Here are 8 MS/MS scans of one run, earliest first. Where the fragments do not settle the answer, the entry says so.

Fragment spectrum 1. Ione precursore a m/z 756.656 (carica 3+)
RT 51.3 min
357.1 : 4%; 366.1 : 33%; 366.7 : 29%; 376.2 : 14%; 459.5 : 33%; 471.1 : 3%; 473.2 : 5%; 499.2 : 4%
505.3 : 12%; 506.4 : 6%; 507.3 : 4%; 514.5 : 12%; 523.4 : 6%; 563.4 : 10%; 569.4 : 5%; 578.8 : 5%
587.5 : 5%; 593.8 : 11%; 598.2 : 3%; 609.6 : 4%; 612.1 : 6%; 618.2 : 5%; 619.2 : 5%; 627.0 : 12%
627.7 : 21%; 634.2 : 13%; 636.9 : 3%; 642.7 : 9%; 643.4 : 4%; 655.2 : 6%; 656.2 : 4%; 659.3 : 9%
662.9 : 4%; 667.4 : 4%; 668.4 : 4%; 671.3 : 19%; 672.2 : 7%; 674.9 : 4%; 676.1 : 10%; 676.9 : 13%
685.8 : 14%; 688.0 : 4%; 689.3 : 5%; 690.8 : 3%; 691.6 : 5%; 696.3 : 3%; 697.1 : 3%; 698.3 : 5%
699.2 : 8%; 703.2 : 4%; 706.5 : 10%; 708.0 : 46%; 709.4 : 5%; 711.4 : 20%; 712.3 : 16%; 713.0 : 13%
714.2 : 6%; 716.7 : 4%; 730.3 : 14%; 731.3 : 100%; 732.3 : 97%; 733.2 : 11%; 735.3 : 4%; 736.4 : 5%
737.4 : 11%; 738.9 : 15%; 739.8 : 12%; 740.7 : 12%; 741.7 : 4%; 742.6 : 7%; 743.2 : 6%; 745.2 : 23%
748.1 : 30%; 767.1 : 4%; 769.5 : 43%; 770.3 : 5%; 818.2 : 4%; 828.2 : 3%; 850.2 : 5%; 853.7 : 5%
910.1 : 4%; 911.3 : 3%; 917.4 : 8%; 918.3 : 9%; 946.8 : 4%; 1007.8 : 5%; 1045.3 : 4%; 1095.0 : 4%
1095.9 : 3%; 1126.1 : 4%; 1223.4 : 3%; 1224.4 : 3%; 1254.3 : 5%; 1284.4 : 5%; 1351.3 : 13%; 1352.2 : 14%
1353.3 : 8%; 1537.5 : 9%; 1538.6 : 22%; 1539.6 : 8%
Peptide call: [+229.1629]-TAS[+79.9663]DS[+79.9663]DEQQWPEEK[+229.1629]
P(correct): 70%
Other candidates: [+229.1629]-T[+79.9663]ASDS[+79.9663]DEQQWPEEK[+229.1629], 25%
Annotated peaks, assuming the first: 366.1 -> y4^2; 376.2 -> y1; 459.5 -> y5^2; 471.1 -> b3-H3PO4; 499.2 -> b7-H3PO4^2; 505.3 -> y2; 563.4 -> b8-H3PO4^2; 612.1 -> b8^2; 627.0 -> b9-H3PO4^2; 634.2 -> y3; 642.7 -> y8-H2O^2; 676.1 -> b9^2; 709.4 -> y9^2; 731.3 -> y4; 769.5 -> b10^2; 917.4 -> y5; 946.8 -> b13^2; 1045.3 -> y6; 1223.4 -> b8; 1224.4 -> b8 13C; 1351.3 -> b9; 1537.5 -> b10

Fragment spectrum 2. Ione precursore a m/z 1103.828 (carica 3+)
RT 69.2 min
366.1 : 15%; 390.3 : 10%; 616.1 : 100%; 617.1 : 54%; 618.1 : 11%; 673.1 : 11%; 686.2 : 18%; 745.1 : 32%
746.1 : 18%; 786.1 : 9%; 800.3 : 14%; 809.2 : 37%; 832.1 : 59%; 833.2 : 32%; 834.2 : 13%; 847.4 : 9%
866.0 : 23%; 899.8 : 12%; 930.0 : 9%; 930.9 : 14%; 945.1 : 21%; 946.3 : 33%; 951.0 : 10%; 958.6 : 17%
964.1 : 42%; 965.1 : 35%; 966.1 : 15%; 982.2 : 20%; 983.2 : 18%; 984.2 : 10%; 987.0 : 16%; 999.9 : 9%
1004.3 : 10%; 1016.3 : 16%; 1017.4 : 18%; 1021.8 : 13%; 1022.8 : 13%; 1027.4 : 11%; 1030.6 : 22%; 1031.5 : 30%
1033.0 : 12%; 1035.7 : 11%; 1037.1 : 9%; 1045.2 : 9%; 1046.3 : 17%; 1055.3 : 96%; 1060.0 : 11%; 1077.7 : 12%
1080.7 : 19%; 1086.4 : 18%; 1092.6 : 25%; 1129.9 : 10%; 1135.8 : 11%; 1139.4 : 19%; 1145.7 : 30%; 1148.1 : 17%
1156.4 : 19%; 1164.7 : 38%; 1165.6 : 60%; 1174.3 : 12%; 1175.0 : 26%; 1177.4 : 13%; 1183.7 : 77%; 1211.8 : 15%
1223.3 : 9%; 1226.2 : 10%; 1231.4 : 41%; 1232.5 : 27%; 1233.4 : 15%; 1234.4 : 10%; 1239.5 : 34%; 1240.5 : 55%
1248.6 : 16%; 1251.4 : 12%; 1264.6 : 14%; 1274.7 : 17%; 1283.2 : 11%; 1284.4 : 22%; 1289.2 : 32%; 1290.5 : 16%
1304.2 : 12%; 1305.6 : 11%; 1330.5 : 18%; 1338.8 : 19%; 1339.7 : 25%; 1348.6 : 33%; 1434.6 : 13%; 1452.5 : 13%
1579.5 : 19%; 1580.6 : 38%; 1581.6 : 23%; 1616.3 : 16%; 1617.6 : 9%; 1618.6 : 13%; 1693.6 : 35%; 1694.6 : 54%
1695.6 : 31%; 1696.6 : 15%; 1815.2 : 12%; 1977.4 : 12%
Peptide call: [+229.1629]-GDGGST[+79.9663]PTPGDSLQNPDTASEALSEPESQR
P(correct): 55%
Other candidates: [+229.1629]-GDGGS[+79.9663]TPTPGDSLQNPDTASEALSEPESQR, 35%; [+229.1629]-GDGGSTPT[+79.9663]PGDSLQNPDTASEALSEPESQR, 10%
Annotated peaks, assuming the first: 390.3 -> y3; 616.1 -> y5; 617.1 -> y5 13C; 686.2 -> b6-H3PO4; 745.1 -> y6; 746.1 -> y6 13C; 809.2 -> y15^2; 832.1 -> y7; 833.2 -> y7 13C; 847.4 -> b15^2; 866.0 -> y16^2; 930.0 -> y17^2; 982.2 -> b8; 1004.3 -> b18^2; 1016.3 -> y9; 1164.7 -> y22^2; 1239.5 -> b23^2; 1240.5 -> b12-H3PO4; 1251.4 -> b11; 1283.2 -> b24^2; 1348.6 -> y26-H3PO4^2; 1579.5 -> b14; 1693.6 -> b15

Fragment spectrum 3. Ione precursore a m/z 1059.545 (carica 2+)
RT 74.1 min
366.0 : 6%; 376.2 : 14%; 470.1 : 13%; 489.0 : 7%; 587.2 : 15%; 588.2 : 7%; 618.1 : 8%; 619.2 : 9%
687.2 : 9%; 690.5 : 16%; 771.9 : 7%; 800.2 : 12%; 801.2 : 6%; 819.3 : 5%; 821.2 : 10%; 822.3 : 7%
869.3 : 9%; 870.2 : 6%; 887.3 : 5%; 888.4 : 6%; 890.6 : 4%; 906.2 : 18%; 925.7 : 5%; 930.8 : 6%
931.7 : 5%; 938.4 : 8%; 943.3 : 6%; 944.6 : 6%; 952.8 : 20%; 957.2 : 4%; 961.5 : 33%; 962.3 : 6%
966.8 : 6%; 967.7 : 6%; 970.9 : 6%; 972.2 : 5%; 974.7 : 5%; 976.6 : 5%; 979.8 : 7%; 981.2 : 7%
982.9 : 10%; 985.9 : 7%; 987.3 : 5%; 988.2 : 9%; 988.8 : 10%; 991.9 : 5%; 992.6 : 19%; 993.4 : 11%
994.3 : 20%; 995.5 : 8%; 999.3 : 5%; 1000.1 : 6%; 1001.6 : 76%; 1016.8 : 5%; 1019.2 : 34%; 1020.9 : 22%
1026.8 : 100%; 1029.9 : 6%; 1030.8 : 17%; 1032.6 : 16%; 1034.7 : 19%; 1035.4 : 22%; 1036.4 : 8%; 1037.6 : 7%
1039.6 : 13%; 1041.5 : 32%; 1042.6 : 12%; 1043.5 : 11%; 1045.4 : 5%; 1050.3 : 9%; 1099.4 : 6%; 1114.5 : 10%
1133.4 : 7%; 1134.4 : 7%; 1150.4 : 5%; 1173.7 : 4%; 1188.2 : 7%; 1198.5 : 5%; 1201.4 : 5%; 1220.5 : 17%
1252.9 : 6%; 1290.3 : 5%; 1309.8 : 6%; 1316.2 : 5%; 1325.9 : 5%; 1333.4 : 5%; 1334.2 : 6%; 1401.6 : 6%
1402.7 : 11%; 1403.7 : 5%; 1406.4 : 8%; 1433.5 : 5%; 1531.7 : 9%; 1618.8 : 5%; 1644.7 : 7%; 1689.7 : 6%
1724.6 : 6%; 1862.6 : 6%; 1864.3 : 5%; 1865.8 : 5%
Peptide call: [+229.1629]-TASES[+79.9663]ISNLSEAGSVK[+229.1629]
P(correct): 85%
Other candidates: [+229.1629]-TASESIS[+79.9663]NLSEAGSVK[+229.1629], 5%; [+229.1629]-TAS[+79.9663]ESISNLSEAGSVK[+229.1629], 5%
Annotated peaks, assuming the first: 376.2 -> y1; 489.0 -> b3; 618.1 -> b4; 619.2 -> y4; 687.2 -> b5-H3PO4; 690.5 -> y5; 800.2 -> b6-H3PO4; 801.2 -> b6-H3PO4 13C; 819.3 -> y6; 887.3 -> b7-H3PO4; 888.4 -> y7-H2O; 906.2 -> y7; 957.2 -> a7; 1019.2 -> y8; 1050.3 -> p-H2O^2; 1099.4 -> b8; 1114.5 -> b9-H3PO4; 1133.4 -> y9; 1201.4 -> b10-H3PO4; 1220.5 -> y10; 1401.6 -> b12-H3PO4; 1402.7 -> y12-H3PO4; 1403.7 -> y12-H3PO4 13C; 1531.7 -> y13-H3PO4; 1618.8 -> y14-H3PO4; 1644.7 -> b15-H3PO4; 1689.7 -> y15-H3PO4; 1724.6 -> b15-H2O

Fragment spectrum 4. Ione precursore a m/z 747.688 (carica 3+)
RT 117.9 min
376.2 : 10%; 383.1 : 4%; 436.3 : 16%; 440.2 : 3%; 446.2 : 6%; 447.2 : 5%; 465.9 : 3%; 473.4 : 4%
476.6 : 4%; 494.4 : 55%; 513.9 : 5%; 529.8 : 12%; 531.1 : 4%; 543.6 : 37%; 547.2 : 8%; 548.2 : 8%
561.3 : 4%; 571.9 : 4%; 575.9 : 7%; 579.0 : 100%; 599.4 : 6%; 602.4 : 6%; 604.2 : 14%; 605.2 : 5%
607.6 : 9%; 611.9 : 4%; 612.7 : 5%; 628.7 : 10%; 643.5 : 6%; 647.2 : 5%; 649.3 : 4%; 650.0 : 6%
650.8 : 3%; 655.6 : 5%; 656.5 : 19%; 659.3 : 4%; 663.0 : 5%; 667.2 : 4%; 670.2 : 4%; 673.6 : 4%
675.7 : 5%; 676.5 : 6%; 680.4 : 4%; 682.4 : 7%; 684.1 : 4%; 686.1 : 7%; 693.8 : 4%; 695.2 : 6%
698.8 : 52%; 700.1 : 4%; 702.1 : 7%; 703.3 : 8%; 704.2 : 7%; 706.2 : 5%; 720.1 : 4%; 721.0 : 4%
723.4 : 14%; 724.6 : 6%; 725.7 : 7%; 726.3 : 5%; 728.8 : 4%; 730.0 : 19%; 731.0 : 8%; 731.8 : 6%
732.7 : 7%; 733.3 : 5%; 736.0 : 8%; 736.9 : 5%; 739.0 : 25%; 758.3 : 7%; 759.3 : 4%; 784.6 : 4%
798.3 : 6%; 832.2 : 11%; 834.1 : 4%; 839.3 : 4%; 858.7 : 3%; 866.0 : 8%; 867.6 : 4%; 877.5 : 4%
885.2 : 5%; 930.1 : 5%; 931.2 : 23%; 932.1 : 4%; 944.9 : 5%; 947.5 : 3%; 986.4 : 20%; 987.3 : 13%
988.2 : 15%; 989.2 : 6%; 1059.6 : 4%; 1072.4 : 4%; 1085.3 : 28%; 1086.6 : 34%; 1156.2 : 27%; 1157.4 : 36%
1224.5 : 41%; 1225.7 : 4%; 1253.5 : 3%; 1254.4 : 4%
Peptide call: [+229.1629]-GFIGPGIDVPAPDM[+15.9949]S[+79.9663]TGER
P(correct): 65%
Other candidates: [+229.1629]-GFIGPGIDVPAPDM[+15.9949]ST[+79.9663]GER, 35%
Annotated peaks, assuming the first: 436.3 -> b7^2; 494.4 -> y8^2; 529.8 -> y10-H3PO4^2 or y9^2; 531.1 -> y5-H3PO4; 543.6 -> b9^2; 547.2 -> b3; 579.0 -> y10^2; 604.2 -> b4; 605.2 -> b4 13C; 628.7 -> y11^2; 758.3 -> b6; 759.3 -> b6 13C; 986.4 -> b8; 987.3 -> b8 13C; 988.2 -> y8; 989.2 -> y8 13C; 1085.3 -> b9; 1156.2 -> y10; 1253.5 -> b11

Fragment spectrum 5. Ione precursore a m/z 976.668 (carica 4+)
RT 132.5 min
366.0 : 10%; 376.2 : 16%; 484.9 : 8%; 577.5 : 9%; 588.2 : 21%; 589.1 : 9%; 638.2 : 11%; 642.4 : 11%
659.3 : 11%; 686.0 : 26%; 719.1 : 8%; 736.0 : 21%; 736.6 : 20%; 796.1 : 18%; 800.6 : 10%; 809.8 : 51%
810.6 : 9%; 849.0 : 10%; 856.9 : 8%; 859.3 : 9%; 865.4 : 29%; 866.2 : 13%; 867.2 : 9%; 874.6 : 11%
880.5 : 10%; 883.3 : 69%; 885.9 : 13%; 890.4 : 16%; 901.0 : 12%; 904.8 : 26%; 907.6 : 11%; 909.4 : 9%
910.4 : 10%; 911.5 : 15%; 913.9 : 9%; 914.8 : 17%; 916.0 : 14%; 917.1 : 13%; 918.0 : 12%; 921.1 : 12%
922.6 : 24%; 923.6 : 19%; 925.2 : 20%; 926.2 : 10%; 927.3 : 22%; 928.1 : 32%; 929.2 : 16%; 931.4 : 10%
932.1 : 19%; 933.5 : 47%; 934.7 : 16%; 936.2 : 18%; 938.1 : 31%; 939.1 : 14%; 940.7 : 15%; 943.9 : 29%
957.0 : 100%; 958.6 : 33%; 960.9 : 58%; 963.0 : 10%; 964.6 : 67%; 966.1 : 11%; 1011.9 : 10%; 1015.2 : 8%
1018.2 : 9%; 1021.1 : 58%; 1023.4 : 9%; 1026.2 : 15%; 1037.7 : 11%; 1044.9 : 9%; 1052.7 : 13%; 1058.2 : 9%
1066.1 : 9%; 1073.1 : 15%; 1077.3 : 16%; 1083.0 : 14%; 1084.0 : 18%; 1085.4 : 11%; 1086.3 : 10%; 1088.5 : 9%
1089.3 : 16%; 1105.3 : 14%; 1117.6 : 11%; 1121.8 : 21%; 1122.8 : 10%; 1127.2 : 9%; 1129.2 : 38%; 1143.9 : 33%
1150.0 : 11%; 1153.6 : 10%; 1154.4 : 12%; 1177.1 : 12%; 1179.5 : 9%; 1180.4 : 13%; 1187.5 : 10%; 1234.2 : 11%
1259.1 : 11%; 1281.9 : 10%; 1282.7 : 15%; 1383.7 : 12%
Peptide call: [+42.0106]-MNGPVDGLC[+57.0215]DHS[+79.9663]LSEEGAFM[+15.9949]FTSESVGEGHPDK[+229.1629]
P(correct): 60%
Other candidates: [+42.0106]-MNGPVDGLC[+57.0215]DHSLS[+79.9663]EEGAFM[+15.9949]FTSESVGEGHPDK[+229.1629], 40%
Annotated peaks, assuming the first: 376.2 -> y1; 588.2 -> y3; 589.1 -> y3 13C; 809.8 -> y13^2; 883.3 -> b16-H3PO4^2 or y14^2; 911.5 -> y6; 957.0 -> y15^2; 960.9 -> b17^2; 1021.1 -> y17^2 or b19-H3PO4^2; 1150.0 -> y19^2

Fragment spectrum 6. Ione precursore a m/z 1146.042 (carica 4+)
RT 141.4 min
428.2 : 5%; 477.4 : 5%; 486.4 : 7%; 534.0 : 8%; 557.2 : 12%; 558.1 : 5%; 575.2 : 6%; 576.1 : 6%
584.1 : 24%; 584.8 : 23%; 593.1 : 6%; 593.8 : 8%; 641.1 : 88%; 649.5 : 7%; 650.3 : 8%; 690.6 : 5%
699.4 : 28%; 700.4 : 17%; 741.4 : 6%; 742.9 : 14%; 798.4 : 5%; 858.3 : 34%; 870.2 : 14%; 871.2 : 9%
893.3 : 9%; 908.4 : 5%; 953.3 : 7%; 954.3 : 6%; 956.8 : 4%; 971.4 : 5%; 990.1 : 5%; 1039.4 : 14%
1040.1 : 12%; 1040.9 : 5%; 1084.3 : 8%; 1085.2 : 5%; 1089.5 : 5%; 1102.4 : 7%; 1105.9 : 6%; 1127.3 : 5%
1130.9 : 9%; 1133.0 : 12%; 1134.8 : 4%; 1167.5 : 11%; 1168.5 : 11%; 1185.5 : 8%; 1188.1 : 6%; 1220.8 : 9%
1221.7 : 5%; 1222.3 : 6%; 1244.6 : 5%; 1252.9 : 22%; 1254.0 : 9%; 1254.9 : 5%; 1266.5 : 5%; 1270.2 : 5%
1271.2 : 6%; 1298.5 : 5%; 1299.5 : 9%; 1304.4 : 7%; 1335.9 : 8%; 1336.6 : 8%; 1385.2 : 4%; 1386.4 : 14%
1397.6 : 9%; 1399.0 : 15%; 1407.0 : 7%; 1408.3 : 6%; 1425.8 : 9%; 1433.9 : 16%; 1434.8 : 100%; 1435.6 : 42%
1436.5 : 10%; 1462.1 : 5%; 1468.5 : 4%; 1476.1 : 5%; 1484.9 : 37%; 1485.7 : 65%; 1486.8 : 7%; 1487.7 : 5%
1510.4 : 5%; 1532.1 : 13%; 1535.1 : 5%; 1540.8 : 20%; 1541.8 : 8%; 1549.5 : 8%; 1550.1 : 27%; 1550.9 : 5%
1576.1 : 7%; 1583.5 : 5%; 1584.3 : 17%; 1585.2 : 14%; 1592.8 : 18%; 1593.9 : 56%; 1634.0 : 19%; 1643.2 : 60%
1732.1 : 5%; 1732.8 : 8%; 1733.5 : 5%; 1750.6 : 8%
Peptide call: [+229.1629]-VVEPSETLTIVSETPTEVHPEPS[+79.9663]PSTM[+15.9949]DFPESSTTDVQR
P(correct): 40%
Other candidates: [+229.1629]-VVEPSETLTIVSETPTEVHPEPSPS[+79.9663]TM[+15.9949]DFPESSTTDVQR, 15%; [+229.1629]-VVEPSETLTIVSETPTEVHPEPSPSTM[+15.9949]DFPESS[+79.9663]TTDVQR, 15%; [+229.1629]-VVEPSETLTIVSETPTEVHPEPSPST[+79.9663]M[+15.9949]DFPESSTTDVQR, 5%
Annotated peaks, assuming the first: 428.2 -> b2; 557.2 -> b3; 558.1 -> b3 13C; 699.4 -> b11^2; 741.4 -> b5; 742.9 -> b12^2; 893.3 -> y8; 971.4 -> b7; 1039.4 -> y18^2; 1133.0 -> y30^3; 1188.1 -> b20^2; 1220.8 -> y21^2; 1252.9 -> b21^2; 1266.5 -> y11; 1335.9 -> b23-H3PO4^2; 1397.6 -> b11; 1484.9 -> b12 or y26^2; 1592.8 -> y28^2

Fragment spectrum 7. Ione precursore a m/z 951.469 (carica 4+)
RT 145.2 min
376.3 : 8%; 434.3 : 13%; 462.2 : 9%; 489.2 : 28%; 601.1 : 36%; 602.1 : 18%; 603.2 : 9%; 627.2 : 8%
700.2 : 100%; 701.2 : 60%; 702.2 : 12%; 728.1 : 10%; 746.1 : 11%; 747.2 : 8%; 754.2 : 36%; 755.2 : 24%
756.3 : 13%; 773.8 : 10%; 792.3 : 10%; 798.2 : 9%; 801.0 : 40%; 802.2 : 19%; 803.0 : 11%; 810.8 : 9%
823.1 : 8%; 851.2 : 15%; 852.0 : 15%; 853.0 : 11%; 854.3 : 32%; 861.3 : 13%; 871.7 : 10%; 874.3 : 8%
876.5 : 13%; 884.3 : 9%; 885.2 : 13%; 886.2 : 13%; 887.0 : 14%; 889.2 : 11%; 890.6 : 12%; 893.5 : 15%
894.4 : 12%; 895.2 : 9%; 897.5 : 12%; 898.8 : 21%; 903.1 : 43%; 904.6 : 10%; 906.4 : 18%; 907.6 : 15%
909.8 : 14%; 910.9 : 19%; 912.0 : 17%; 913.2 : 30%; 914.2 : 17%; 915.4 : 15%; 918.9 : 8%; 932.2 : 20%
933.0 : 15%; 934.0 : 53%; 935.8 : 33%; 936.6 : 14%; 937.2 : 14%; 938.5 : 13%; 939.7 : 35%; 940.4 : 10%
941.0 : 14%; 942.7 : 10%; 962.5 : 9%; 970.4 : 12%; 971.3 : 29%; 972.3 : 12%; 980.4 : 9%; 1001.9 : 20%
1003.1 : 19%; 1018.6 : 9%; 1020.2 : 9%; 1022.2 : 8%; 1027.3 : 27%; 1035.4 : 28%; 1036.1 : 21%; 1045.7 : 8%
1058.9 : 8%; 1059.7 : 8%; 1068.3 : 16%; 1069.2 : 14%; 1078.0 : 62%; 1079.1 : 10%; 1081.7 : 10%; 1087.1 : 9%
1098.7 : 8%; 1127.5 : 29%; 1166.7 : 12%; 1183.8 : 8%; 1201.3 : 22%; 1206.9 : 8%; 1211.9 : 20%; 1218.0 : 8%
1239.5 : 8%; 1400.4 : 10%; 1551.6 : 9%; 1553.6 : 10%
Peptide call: [+229.1629]-GAMPPAPVPPGT[+79.9663]PAPPGPATM[+15.9949]MPDGTLGLTPPTTER
P(correct): 50%
Other candidates: [+229.1629]-GAMPPAPVPPGTPAPPGPAT[+79.9663]M[+15.9949]MPDGTLGLTPPTTER, 15%; [+229.1629]-GAMPPAPVPPGTPAPPGPAT[+79.9663]MM[+15.9949]PDGTLGLTPPTTER, 10%; [+229.1629]-GAMPPAPVPPGTPAPPGPATM[+15.9949]MPDGT[+79.9663]LGLTPPTTER, 10%
Annotated peaks, assuming the first: 489.2 -> b3; 700.2 -> y6; 701.2 -> y6 13C; 754.2 -> b6; 801.0 -> y7; 851.2 -> b7; 971.3 -> y9; 972.3 -> y9 13C; 1036.1 -> b20^2; 1078.0 -> y21^2; 1201.3 -> b11; 1551.6 -> b31-H3PO4^2 or y31-H2O^2

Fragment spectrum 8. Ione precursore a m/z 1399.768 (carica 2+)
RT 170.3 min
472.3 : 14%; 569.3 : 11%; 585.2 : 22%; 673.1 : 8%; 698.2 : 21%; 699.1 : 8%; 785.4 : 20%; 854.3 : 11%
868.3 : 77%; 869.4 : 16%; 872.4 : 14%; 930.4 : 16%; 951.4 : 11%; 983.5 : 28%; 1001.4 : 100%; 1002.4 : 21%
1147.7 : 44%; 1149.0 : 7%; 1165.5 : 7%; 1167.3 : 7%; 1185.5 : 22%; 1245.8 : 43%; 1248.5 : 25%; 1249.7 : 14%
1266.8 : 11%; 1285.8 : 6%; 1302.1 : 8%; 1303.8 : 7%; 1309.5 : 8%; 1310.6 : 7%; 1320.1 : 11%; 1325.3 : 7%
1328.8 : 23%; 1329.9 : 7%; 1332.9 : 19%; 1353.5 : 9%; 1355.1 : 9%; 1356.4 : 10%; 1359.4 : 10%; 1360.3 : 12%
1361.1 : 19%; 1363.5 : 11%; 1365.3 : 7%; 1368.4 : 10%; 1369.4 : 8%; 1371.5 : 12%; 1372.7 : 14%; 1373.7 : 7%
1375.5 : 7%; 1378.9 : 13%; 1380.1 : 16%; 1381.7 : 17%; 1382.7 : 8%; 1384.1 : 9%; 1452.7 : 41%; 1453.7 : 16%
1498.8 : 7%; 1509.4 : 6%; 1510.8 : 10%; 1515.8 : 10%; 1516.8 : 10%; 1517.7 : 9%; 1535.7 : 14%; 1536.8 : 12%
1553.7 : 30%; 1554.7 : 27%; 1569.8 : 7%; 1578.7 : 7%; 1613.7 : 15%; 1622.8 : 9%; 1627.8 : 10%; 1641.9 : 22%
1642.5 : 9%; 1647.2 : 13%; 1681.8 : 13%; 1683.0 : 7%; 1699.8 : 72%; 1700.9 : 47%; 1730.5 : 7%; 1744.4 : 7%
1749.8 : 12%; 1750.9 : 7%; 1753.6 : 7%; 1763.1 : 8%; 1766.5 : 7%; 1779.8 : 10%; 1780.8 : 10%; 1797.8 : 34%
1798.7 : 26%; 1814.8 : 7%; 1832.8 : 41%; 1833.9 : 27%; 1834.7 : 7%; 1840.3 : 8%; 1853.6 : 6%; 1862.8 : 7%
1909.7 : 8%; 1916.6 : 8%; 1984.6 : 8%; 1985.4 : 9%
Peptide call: [+229.1629]-ELILSSEPSPAVTPVT[+79.9663]PTTLIAPR
P(correct): 90%
Other candidates: [+229.1629]-ELILSSEPSPAVTPVTPT[+79.9663]TLIAPR, 5%
Annotated peaks, assuming the first: 472.3 -> b2; 569.3 -> y5; 585.2 -> b3; 698.2 -> b4; 699.1 -> b4 13C; 785.4 -> b5; 854.3 -> b6-H2O; 868.3 -> y8; 869.4 -> y8 13C; 872.4 -> b6; 951.4 -> y9-H3PO4; 983.5 -> b7-H2O; 1001.4 -> b7; 1002.4 -> b7 13C; 1147.7 -> y11-H3PO4; 1167.3 -> b9-H2O; 1185.5 -> b9; 1245.8 -> y11; 1248.5 -> y12-H3PO4; 1249.7 -> y12-H3PO4 13C; 1353.5 -> b11; 1452.7 -> b12; 1453.7 -> b12 13C; 1498.8 -> y14-H2O; 1515.8 -> y15-H3PO4; 1535.7 -> b13-H2O; 1536.8 -> b13-H2O 13C; 1553.7 -> b13; 1554.7 -> b13 13C; 1613.7 -> y15; 1699.8 -> y17-H3PO4; 1749.8 -> b15; 1750.9 -> b15 13C; 1779.8 -> y17-H2O; 1780.8 -> y17-H2O 13C; 1797.8 -> y17; 1798.7 -> y17 13C; 1832.8 -> b16-H3PO4; 1833.9 -> b16-H3PO4 13C; 1909.7 -> y18-NH3

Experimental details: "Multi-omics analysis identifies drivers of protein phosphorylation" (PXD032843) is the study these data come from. The specimen is from Mus musculus. The study asks which genetic factors drive protein phosphorylation across genetically diverse mice. Heart, kidney and liver from one male and one female mouse of each of 58 Collaborative Cross strains were profiled for proteins, phosphopeptides and transcripts. Phosphorylation QTL were mapped and mediation analysis identified kinases and other regulators. Each run is a TMT multiplex of many mice. Sample details: strain: Collaborative Cross strains (mixed in multiplex); material: liver; treatment: fasted 6 hours; extract: Fe-NTA phosphopeptide enrichment; multiplexed samples: male and female mice of 58 Collaborative Cross strains plus pooled reference. The protein sample was treated with trypsin for digestion. Ion dissociation was performed by CID. The fragment scans are low resolution (about ±0.5 m/z).